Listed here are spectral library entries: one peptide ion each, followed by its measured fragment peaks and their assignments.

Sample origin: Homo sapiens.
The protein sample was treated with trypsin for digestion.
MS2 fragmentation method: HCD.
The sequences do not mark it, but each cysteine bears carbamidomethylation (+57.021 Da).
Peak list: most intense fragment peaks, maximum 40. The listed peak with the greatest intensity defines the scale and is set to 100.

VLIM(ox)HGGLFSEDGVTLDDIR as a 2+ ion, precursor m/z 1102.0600
110.072 ... 47 H immonium
120.081 ... 27 F immonium
126.055 ... 8
129.102 ... 46
130.086 ... 8
136.076 ... 25
138.055 ... 26
147.113 ... 11
158.092 ... 8 y1-NH3
164.118 ... 9
168.065 ... 8
173.128 ... 9 int. VT-CO
175.119 ... 33 y1
185.165 ... 20 a2
199.180 ... 9
201.123 ... 11 int. VT
204.088 ... 15
213.160 ... 24 b2
221.103 ... 10
226.118 ... 9
227.102 ... 10
240.133 ... 7
271.176 ... 7 y2-NH3
272.171 ... 20
274.092 ... 8
288.203 ... 100 y2
326.245 ... 10 b3
403.232 ... 19 y3
518.255 ... 7 y4
660.380 ... 8 b7-CH4SO
732.387 ... 8 y6
888.481 ... 41 y8
1003.499 ... 7 y9
1070.541 ... 8
1132.536 ... 8 y10
1219.587 ... 18 y11
1366.651 ... 15 y12
1367.637 ... 8
1593.787 ... 14 y15
1594.758 ... 9
Match probability: 99%